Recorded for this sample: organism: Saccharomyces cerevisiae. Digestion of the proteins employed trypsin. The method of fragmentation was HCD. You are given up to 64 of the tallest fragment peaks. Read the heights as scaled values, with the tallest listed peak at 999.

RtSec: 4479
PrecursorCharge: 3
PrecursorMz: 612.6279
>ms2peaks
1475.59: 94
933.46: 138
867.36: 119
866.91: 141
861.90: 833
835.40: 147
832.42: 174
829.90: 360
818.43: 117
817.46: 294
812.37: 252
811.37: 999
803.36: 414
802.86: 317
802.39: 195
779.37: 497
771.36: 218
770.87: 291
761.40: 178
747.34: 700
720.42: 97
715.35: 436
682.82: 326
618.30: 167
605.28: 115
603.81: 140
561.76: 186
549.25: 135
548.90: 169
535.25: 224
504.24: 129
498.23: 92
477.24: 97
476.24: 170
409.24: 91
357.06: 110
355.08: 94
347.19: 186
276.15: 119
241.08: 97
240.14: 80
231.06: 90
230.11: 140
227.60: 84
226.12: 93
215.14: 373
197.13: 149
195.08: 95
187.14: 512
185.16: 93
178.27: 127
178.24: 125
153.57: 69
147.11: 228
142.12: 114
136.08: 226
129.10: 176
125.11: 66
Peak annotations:
- 129.10: y1-H2O
- 147.11: y1
- 187.14: a2
- 197.13: b2-H2O
- 215.14: b2
- 230.11: internal TQ
- 276.15: y2
- 347.19: y3
- 476.24: y4
- 504.24: y8++
- 561.76: y9++
- 605.28: y5
- 618.30: y10++
- 682.82: y11++
- 715.35: y12-CH4SO++
- 747.34: y12++
- 779.37: y13-CH4SO++
- 802.86: y13-NH3++
- 803.36: y13-NH3++ isotope
- 811.37: y13++
- 812.37: b7-NH3
- 829.90: y14-CH4SO++
- 861.90: y14++
Putative peptide: LTQEEIDRM(ox)VEEAEK
How sure: 99%
Molecular formula: C75H126N20O31S; Monoisotopic mass: 1834.8619 Da; Precursor mass error: +0.0 ppm; Intensity explained: 62%; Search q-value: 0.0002; Order taken from the database: R8-V10